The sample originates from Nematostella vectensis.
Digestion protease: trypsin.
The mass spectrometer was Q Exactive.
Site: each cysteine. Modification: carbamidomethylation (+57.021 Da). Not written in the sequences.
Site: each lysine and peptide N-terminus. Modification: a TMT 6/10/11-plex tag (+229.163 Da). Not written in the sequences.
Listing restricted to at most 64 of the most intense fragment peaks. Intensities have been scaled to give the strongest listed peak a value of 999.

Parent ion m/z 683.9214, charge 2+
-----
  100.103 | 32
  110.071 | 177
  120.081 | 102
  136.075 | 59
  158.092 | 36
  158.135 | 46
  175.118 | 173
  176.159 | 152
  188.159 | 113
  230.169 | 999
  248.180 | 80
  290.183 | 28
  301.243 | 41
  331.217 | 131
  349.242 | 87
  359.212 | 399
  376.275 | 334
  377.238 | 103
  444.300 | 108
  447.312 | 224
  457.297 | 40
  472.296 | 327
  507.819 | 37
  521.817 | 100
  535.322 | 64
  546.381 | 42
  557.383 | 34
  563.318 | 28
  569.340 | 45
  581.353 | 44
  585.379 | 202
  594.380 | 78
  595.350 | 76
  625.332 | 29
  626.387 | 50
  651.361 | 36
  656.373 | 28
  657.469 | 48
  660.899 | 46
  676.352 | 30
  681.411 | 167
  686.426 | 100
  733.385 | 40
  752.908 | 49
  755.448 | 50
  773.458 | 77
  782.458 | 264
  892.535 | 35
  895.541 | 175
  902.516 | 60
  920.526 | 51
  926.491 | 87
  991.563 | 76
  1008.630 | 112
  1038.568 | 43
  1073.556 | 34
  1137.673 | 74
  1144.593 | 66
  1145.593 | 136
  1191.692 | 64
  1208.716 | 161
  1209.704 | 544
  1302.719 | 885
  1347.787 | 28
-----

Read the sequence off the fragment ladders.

Precursor: m/z 683.9214; charge: 2+; neutral mass: 1365.828 Da.

y series, reading in from the C-terminus, initial value water plus a proton (19.018):
y1 376.275: +357.257 = K(+229.16)
y2 447.312: +71.037 = A
y3 594.380: +147.068 = F
y4 681.411: +87.031 = S
y5 782.458: +101.047 = T
y6 895.541: +113.083 = L/I
y7 1008.630: +113.089 = L/I
Whole peptide (MH+) minus the last y ion: 358.21 = E with the terminal +229.16

b series, read from the N-terminus, starting from a proton (1.007):
b1 359.212: +358.205 = E with the terminal +229.16
b2 472.296: +113.084 = L/I
b3 585.379: +113.083 = L/I
b4 686.426: +101.047 = T
b5 773.458: +87.032 = S
b6 920.526: +147.068 = F
b7 991.563: +71.037 = A
Between the last b ion and the whole peptide (MH+ - H2O): 357.26 = K(+229.16)

matched_peptide = EIITSFAK; calculated_mass = 1365.827 Da. The ladders do not distinguish L from I.

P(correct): 0.99
Peaks accounted for: 230.169 (intact tag) | 359.212 (b1) | 376.275 (y1) | 472.296 (b2) | 782.458 (y5) | 447.312 (y2) | 585.379 (b3) | 895.541 (y6) | 681.411 (y4) | 331.217 (a1) | 1008.630 (y7) | 444.300 (a2) | 120.081 (imm F) | 686.426 (b4) | 594.380 (y3) | 773.458 (b5) | 991.563 (b7) | 902.516 (b6-18) | 920.526 (b6) | 755.448 (b5-18) | 892.535 (a6) | 557.383 (a3)